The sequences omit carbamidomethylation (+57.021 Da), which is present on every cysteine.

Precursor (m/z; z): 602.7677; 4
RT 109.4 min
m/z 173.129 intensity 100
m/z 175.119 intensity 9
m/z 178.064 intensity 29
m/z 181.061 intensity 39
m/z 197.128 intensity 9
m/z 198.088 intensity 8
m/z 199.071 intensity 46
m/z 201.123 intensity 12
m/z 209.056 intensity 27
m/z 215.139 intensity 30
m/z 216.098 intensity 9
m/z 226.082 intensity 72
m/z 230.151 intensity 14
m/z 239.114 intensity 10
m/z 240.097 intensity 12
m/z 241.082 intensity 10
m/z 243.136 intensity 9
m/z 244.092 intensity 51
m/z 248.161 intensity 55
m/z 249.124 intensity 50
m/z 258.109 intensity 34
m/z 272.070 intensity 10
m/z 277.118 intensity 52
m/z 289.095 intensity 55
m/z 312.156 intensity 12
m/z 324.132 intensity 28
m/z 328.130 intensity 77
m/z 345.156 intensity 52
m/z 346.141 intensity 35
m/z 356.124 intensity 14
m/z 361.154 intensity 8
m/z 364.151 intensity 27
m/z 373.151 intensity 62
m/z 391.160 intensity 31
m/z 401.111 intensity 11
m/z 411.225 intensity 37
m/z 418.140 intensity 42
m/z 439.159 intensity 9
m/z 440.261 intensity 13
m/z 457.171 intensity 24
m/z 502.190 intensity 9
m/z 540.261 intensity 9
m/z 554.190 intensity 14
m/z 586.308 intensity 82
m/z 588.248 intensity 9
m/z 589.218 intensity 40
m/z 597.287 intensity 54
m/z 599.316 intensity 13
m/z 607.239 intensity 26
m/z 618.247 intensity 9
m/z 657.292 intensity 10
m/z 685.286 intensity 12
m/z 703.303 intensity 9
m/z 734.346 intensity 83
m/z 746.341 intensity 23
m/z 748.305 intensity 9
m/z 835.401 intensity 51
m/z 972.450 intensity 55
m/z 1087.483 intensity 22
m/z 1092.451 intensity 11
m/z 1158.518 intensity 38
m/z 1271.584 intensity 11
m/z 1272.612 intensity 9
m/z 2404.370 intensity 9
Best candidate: ENFESLCQEIADHTHGEYTK
Probability correct: 0.99
Competing matches: nothing close
Monoisotopic mass: 2407.0387 Da
Share of listed intensity explained: 47%
Observed mass: 2407.042 Da
Order not fixed by the main ion series: E1-N2, E4-S5, L6-E9, T19-K20
Explained peaks: 248.161 y2 +TK; 411.225 y3 +Y; 540.261 y4 +E; 597.287 y5 +G; 734.346 y6 +H; 835.401 y7 +T; 972.450 y8 +H; 1087.483 y9 +D; 1158.518 y10 +A; 1271.584 y11 +I; 244.092 b2 +EN; 391.160 b3 +F; 607.239 b5 +ES; 230.151 y2-H2O; 226.082 b2-H2O; 373.151 b3-H2O; 502.190 b4-H2O; 589.218 b5-H2O; 703.303 b6-NH3; 216.098 a2; 324.132 int. ADH; 346.141 int. FES-H2O; 361.154 int. SLC; 364.151 int. FES; 418.140 int. CQE

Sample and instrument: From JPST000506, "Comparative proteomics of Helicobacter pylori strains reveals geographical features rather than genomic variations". Sample details: organism: Helicobacter pylori. Proteolysis: trypsin.